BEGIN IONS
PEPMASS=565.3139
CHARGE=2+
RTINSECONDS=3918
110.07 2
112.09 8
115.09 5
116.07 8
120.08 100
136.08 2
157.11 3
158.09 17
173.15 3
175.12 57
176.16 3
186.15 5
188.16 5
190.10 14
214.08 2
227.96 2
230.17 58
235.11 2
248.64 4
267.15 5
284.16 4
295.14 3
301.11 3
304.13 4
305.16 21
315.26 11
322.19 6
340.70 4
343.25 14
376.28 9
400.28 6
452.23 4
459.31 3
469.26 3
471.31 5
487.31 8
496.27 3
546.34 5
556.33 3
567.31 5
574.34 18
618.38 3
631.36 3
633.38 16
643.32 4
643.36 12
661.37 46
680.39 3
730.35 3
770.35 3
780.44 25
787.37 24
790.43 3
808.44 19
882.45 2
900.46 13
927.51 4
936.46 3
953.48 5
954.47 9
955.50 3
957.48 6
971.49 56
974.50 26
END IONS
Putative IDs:
  [TMT6plex]-LGSSSFFR (secure)
Modifications: a TMT 6/10/11-plex tag on the N-terminus
Elemental formula: C49[13C]4H81N12[15N]O14
Theoretical neutral mass: 1128.6130 Da
Precursor mass error: +0.2 ppm
Matched intensity: 70%
Bond coverage: 7 of 7
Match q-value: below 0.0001
Measured neutral mass: 1128.613 Da
Residues the ladder does not order: none
Fragment annotation: 175.12 -> y1 +R; 322.19 -> y2 +F; 469.26 -> y3 +F; 643.32 -> y5 +SS; 730.35 -> y6 +S; 787.37 -> y7 +G; 343.25 -> b1 +[TMT6plex]-L; 400.28 -> b2 +G; 487.31 -> b3 +S; 574.34 -> b4 +S; 661.37 -> b5 +S; 808.44 -> b6 +F; 955.50 -> b7 +F; 157.11 -> y1-H2O; 158.09 -> y1-NH3; 305.16 -> y2-NH3; 452.23 -> y3-NH3; 770.35 -> y7-NH3; 556.33 -> b4-H2O; 643.36 -> b5-H2O; 790.43 -> b6-H2O; 315.26 -> a1; 459.31 -> a3; 546.34 -> a4; 633.38 -> a5; 780.44 -> a6; 927.51 -> a7; 235.11 -> internal SF; 267.15 -> internal FF-CO; 295.14 -> internal FF; 112.09 -> imm. R-NH3; 120.08 -> imm. F; 230.17 -> cleaved tag

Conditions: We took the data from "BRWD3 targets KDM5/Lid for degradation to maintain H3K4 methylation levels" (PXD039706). The sample was sourced from Drosophila melanogaster. 18-24 h embryos lysed in NP40 buffer; anti-HA magnetic bead IP; methanol/chloroform precipitation, trypsin digestion, TMT10plex labelling, pooled; MudPIT (C18/SCX) nanoLC-MS/MS with data-dependent HCD on Orbitrap. Digestion of the proteins employed trypsin. MS2 spectra: HCD, acquired on Orbitrap Fusion.